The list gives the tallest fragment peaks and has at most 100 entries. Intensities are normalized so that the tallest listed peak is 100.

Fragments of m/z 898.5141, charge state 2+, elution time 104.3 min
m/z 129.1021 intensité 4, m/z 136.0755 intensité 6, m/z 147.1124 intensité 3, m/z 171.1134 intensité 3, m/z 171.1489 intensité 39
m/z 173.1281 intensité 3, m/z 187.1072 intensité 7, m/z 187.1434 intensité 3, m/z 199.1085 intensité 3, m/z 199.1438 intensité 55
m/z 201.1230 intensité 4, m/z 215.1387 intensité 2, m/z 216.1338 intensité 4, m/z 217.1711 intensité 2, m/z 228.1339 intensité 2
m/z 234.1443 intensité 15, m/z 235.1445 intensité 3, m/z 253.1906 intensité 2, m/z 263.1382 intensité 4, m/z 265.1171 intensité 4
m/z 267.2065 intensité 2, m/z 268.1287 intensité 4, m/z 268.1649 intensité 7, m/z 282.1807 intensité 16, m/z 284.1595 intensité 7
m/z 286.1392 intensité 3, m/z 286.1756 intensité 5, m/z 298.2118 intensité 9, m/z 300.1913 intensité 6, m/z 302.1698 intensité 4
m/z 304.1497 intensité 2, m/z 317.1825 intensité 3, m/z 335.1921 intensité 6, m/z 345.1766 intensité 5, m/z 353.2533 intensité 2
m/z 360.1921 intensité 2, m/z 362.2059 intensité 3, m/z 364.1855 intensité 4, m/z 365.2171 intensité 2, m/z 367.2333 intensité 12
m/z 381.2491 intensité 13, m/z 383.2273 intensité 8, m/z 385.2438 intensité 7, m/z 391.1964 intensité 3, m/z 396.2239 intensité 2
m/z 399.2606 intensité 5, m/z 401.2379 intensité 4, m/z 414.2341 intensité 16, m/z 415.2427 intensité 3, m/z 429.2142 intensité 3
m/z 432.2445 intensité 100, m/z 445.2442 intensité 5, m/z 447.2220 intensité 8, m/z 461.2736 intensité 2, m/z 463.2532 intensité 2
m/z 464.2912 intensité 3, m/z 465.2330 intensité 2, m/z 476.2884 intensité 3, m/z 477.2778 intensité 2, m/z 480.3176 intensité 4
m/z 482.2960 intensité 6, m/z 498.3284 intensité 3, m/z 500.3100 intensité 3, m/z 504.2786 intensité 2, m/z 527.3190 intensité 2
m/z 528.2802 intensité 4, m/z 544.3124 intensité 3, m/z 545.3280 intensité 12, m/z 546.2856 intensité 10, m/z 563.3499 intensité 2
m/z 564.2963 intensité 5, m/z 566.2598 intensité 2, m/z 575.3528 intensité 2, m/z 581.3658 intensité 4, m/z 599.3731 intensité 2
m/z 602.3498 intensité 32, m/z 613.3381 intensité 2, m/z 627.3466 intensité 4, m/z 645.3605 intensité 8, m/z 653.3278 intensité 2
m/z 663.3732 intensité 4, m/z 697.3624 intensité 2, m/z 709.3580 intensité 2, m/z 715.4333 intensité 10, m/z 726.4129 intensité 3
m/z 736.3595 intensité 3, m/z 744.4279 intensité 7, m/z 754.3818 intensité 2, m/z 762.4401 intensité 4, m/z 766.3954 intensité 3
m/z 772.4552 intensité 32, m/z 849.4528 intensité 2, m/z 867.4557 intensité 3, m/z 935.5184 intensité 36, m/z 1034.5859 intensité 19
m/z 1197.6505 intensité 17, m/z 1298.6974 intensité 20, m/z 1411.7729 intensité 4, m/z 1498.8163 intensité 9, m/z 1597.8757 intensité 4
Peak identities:
| m/z | ion |
|---|---|
| 147.11 | y1 |
| 234.14 | y2 |
| 335.19 | y3 |
| 432.24 | y4 |
| 545.33 | y5 |
| 602.35 | y6 |
| 715.43 | y7 |
| 772.46 | y8 |
| 935.52 | y9 |
| 1034.59 | y10 |
| 1197.65 | y11 |
| 1298.70 | y12 |
| 1411.77 | y13 |
| 1498.82 | y14 |
| 1597.88 | y15 |
| 199.14 | b2 |
| 298.21 | b3 |
| 385.24 | b4 |
| 498.33 | b5 |
| 599.37 | b6 |
| 762.44 | b7 |
| 129.10 | y1-H2O |
| 216.13 | y2-H2O |
| 317.18 | y3-H2O |
| 414.23 | y4-H2O |
| 527.32 | y5-H2O |
| 367.23 | b4-H2O |
| 480.32 | b5-H2O |
| 581.37 | b6-H2O |
| 744.43 | b7-H2O |
| 171.15 | a2 |
| 171.11 | internal GI |
| 173.13 | internal SL-CO |
| 187.11 | internal VS |
| 187.14 | internal LT-CO |
| 199.11 | internal PT |
| 201.12 | internal SL |
| 215.14 | internal LT |
| 228.13 | internal GIG |
| 235.14 | internal YV-CO |
| 263.14 | internal YV |
| 265.12 | internal TY |
| 268.13 | internal PTS-H2O |
| 268.16 | internal GLP |
| 282.18 | internal VSL-H2O |
| 284.16 | internal SLT-H2O |
| 286.14 | internal PTS |
| 286.18 | internal VVS |
| 300.19 | internal VSL |
| 302.17 | internal SLT |
| 364.19 | internal TYV |
| 381.25 | internal IGLP |
| 391.20 | internal YGIG |
| 399.26 | internal VVSL |
| 401.24 | internal VSLT |
| 465.23 | internal SLTY |
| 136.08 | Imm-Y |
ID: VVVSLTYVYGIGLPTSK - very high, 99%
Mods: none
Formula: C85H138N18O24
Intensity explained: 81%
Bond coverage: 15 of 16
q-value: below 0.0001
Source protein: Small ribosomal subunit protein uS13 (rpsM, Q8DS35)
Protein positions: 15-31

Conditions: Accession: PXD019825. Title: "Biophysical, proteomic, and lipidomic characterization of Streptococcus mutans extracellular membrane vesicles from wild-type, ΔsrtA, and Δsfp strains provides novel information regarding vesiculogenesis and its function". The biological material was derived from Streptococcus mutans serotype C. Sample details: material: cytoplasmic membrane; medium: Terleckyj defined medium; genotype: wild type. Peptides were produced with trypsin as the protease. Measured on Q Exactive HF.